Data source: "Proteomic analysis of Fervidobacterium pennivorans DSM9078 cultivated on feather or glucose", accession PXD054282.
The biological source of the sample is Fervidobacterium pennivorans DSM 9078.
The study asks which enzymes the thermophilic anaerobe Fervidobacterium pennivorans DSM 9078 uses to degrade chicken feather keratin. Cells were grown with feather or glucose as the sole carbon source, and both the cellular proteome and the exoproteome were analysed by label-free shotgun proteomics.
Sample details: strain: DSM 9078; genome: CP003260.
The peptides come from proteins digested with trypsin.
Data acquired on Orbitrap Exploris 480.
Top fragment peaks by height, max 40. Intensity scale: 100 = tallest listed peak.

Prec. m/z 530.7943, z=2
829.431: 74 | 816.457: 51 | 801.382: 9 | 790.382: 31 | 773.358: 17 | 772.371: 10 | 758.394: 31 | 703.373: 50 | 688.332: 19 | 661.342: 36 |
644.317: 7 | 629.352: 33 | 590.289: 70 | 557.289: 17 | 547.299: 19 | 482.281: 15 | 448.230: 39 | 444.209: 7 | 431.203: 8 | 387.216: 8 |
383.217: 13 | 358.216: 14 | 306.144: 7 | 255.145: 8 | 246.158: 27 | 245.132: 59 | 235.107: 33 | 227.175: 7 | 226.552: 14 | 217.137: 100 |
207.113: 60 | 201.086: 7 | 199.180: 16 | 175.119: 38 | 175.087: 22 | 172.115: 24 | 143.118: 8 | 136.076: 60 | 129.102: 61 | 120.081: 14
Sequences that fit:
1. MIILGSSSPR (high, 90%)
Chemical formula: C45H81N13O14S | Error: -0.6 ppm | Explained intensity: 34% | Backbone bonds with an ion: 4 of 9 | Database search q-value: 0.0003 | Protein match: dTTP/UTP pyrophosphatase (Ferpe_0599, H9UB36) | Protein's organism: Fervidobacterium pennivorans | Precursor neutral mass: 1059.574 Da | Order taken from the database: M1-I2, G5-P9
Peak assignments:
217.14,a2
590.29,y6
245.13,b2
816.46,y8
703.37,y7
175.12,y1
358.22,b3
255.15,y2-17